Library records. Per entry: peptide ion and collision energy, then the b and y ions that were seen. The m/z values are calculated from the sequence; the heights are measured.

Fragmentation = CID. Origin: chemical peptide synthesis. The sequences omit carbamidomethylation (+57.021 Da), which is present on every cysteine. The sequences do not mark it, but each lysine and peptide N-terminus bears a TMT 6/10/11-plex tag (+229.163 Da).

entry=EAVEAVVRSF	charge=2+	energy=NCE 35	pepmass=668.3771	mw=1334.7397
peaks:
[977.541, 45] <y9>
[927.535, 28] <b7>
[906.504, 26] <y8>
[828.466, 65] <b6>
[807.436, 27] <y7>
[729.398, 53] <b5>
[678.393, 49] <y6>
[658.361, 46] <b4>
[607.356, 7] <y5>
[585.838, 58] <b9++>
[542.322, 100] <b8++>
[529.318, 29] <b3>
[508.288, 8] <y4>
[430.250, 27] <b2>
[409.219, 7] <y3>
[359.213, 27] <b1>
[253.118, 4] <y2>

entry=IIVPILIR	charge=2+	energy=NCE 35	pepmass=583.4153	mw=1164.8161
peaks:
[991.712, 21] <b7>
[878.628, 50] <b6>
[823.576, 100] <y7>
[765.544, 53] <b5>
[710.492, 38] <y6>
[652.460, 4] <b4>
[611.424, 44] <y5>
[555.407, 74] <b3>
[456.338, 48] <b2>
[401.287, 3] <y3>
[343.254, 50] <b1>
[288.203, 3] <y2>
[175.119, 12] <y1>

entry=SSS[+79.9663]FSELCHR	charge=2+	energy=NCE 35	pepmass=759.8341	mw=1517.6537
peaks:
[1344.549, 29] <b9>
[1207.490, 13] <b8>
[1202.466, 2] <y9>
[1115.434, 9] <y8>
[1047.460, 23] <b7>
[948.436, 100] <y7>
[934.376, 24] <b6>
[805.333, 8] <b5>
[801.367, 32] <y6>
[718.301, 10] <b4>
[714.335, 72] <y5>
[672.778, 39] <b9++>
[601.737, 31] <y9++>
[585.293, 85] <y4>
[571.233, 28] <b3>
[558.221, 3] <y8++>
[474.721, 30] <y7++>
[472.209, 42] <y3>
[404.234, 11] <b2>
[401.187, 1] <y6++>
[357.671, 1] <y5++>
[317.202, 12] <b1>
[312.178, 9] <y2>

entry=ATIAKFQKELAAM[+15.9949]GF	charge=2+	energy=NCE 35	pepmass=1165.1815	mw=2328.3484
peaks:
[1386.729, 4] <y10>
[1218.761, 8] <b7>
[1111.602, 8] <y8>
[1090.703, 15] <b6>
[1082.642, 4] <b14++>
[1054.131, 12] <b13++>
[1015.081, 4] <y14++>
[980.614, 100] <b12++>
[945.095, 69] <b11++>
[943.634, 12] <b5>
[909.576, 46] <b10++>
[853.034, 58] <b9++>
[788.513, 12] <b8++>

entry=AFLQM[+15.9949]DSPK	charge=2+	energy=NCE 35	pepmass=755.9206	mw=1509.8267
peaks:
[1210.634, 6] <y8>
[1135.566, 2] <b8>
[1063.566, 6] <y7>
[1038.513, 13] <b7>
[951.481, 71] <b6>
[950.481, 11] <y6>
[836.454, 4] <b5>
[822.423, 8] <y5>
[689.418, 17] <b4>
[675.387, 8] <y4>
[561.360, 27] <b3>
[560.361, 100] <y3>
[473.328, 22] <y2>
[448.276, 13] <b2>
[376.276, 24] <y1>
[301.207, 7] <b1>

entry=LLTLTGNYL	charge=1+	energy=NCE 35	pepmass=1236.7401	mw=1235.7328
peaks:
[1105.646, 100] <b8>
[942.582, 76] <b7>
[894.493, 2] <y8>
[828.539, 19] <b6>
[781.409, 1] <y7>
[771.518, 40] <b5>
[670.470, 37] <b4>
[557.386, 32] <b3>
[456.338, 20] <b2>
[343.254, 1] <b1>